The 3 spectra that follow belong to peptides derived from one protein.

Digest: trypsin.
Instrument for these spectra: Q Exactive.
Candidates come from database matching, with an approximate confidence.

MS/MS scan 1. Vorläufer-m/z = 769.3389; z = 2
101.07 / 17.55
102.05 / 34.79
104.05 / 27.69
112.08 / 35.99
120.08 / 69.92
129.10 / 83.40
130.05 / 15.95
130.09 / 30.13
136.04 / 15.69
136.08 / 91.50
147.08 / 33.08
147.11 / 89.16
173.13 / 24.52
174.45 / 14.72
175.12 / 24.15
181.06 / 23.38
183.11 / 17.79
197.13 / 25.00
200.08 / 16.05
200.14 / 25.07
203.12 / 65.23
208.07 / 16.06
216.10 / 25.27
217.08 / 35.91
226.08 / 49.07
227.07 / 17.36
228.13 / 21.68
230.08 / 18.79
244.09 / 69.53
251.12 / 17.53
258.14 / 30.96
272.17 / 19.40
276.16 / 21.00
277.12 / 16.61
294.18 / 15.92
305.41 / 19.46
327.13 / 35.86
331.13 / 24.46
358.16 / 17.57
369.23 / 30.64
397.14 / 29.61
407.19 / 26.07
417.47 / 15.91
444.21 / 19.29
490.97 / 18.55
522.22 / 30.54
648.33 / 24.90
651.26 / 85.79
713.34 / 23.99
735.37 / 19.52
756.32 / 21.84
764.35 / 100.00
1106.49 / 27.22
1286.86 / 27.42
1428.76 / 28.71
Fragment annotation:
- y1 +K, 147.11
- y2 +E, 276.16
- y3 +M, 407.19
- y4 +D, 522.22
- y5 +E, 651.26
- y6 +I, 764.35
- y9 +DNL, 1106.49
- b2 +EN, 244.09
- y1-18, 129.10
- y1-17, 130.09
- y2-18, 258.14
- b2-18, 226.08
- b2-17, 227.07
- b3-18, 327.13
- b7-18, 756.32
- a1, 102.05
- a2, 216.10
- int(NL-28), 200.14
- int(NL), 228.13
- int(DN), 230.08
- int(IED), 358.16
- imm(M), 104.05
Candidates, best first: {"ENTSDNLIEDMEK": "99%"}

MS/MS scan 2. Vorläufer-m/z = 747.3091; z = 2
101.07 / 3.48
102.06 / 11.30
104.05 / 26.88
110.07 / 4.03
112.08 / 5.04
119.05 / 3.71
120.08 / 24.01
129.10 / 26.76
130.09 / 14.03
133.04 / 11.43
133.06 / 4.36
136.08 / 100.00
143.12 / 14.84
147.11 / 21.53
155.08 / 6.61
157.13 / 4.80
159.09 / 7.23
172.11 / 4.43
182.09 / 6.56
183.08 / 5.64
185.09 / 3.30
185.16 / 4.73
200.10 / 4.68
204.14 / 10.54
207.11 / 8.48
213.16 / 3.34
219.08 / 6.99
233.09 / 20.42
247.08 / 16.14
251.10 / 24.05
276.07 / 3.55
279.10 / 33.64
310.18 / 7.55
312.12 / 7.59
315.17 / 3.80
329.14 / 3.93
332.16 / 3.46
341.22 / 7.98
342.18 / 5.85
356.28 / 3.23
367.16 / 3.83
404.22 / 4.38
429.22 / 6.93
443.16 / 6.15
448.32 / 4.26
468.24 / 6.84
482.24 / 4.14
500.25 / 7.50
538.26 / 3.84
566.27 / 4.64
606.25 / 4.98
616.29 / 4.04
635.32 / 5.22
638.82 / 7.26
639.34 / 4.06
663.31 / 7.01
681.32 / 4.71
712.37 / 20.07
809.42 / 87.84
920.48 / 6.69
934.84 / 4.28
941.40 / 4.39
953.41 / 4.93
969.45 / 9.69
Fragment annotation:
- y1 +K, 147.11
- y2 +Y, 310.18
- y4 +SA, 468.24
- y6 +PF, 712.37
- y7 +P, 809.42
- y8 +C[Carbamidomethyl], 969.45
- b2 +YD, 279.10
- y1-18, 129.10
- y1-17, 130.09
- a2, 251.10
- int(DM-28), 219.08
- int(DM), 247.08
- int(DC[Carbamidomethyl]), 276.07
- int(PFS), 332.16
- int(PPF), 342.18
- int(PPFS), 429.22
- int(PPFSA), 500.25
- imm(M), 104.05
- imm(F), 120.08
- imm(C(cam)), 133.04
- imm(Y), 136.08
Candidates, best first: {"YDMDC[Carbamidomethyl]PPFSAYK": "99%"}

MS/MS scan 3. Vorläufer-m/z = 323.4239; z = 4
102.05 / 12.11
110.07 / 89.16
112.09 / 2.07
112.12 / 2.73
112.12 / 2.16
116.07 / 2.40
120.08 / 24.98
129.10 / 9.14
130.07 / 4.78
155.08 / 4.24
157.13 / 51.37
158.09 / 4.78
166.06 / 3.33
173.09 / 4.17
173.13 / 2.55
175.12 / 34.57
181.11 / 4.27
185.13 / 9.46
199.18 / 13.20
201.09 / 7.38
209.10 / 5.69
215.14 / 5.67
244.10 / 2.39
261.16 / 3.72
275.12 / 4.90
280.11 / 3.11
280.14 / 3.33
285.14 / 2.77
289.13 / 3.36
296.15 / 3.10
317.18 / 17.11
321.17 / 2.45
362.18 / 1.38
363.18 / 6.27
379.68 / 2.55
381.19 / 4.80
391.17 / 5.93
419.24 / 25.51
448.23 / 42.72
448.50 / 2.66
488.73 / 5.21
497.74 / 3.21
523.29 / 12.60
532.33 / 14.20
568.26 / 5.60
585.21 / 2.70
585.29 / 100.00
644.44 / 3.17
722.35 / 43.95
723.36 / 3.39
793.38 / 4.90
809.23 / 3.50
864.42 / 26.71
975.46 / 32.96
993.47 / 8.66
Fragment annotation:
- y1 +R, 175.12
- y3 +WS, 448.23
- y4 +H, 585.29
- y5 +H, 722.35
- y6 +A, 793.38
- y7 +A, 864.42
- y8 +E, 993.47
- b2 +IA, 185.13
- y1-17, 158.09
- y4-17, 568.26
- y8-18, 975.46
- a2, 157.13
- int(EA-28), 173.09
- int(AH-28), 181.11
- int(EA), 201.09
- int(AH), 209.10
- int(HH), 275.12
- int(AAH), 280.14
- imm(E), 102.05
- imm(H), 110.07
- imm(R-17), 112.09
Candidates, best first: {"IALEAAHHWSR": "99%"}

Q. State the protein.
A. Proline iminopeptidase (pip, S6A3M7, Treponema pedis).

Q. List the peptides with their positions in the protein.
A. ENTSDNLIEDMEK (82-94), IALEAAHHWSR (190-200), YDMDCPPFSAYK (262-273).

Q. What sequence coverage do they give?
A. The covered part amounts to 36 of 313 residues (12%).